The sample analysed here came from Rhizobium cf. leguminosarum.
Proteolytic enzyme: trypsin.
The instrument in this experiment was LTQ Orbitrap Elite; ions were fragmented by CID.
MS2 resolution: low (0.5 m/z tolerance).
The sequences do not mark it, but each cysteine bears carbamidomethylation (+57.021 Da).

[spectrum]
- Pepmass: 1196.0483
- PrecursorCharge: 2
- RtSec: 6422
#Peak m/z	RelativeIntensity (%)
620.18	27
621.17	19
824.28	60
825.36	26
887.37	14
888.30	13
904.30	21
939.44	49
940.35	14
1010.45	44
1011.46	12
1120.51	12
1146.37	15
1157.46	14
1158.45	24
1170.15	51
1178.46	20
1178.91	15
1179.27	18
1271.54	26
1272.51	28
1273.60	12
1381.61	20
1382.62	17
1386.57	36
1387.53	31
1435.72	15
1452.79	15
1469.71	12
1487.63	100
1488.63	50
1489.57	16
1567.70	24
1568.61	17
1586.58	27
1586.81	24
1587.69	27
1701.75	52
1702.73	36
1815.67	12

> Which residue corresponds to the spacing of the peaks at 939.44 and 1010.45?
Subtraction gives 71.01, which matches the residue mass of alanine (A) (71.04).

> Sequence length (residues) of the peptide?
21 residues.

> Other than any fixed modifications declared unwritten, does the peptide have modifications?
None.

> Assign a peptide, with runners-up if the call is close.
* IYADNLDVTDNFADGFMNSLR, 0.99

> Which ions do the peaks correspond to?
620.18 [y5], 824.28 [y7 +GF], 939.44 [y8 +D], 1010.45 [y9 +A], 1157.46 [y10 +F], 1271.54 [y11 +N], 1386.57 [y12 +D], 1487.63 [y13 +T], 1586.58 [y14 +V], 1701.75 [y15 +D], 904.30 [b8], 1120.51 [b10 +TD], 1381.61 [b12 +NF], 1567.70 [b14 +AD], 1469.71 [y13-H2O], 887.37 [b8-NH3], 825.36 [y7 isotope], 940.35 [y8 isotope], 1011.46 [y9 isotope], 1382.62 [b12 isotope], 1387.53 [y12 isotope], 1488.63 [y13 isotope], 1568.61 [b14 isotope], 1702.73 [y15 isotope]

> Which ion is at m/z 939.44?
The peak at m/z 939.44 belongs to y8, i.e. the last 8 residues (DGFMNSLR), charge 1+.

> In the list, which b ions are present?
b8, b10, b12 and b14.

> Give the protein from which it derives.
LPS-assembly protein LptD (lptD, A0A444HT58, Rhizobium leguminosarum), residues 114 to 134 (not unique: other genes encoding it, 1).

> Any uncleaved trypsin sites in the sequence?
None were missed.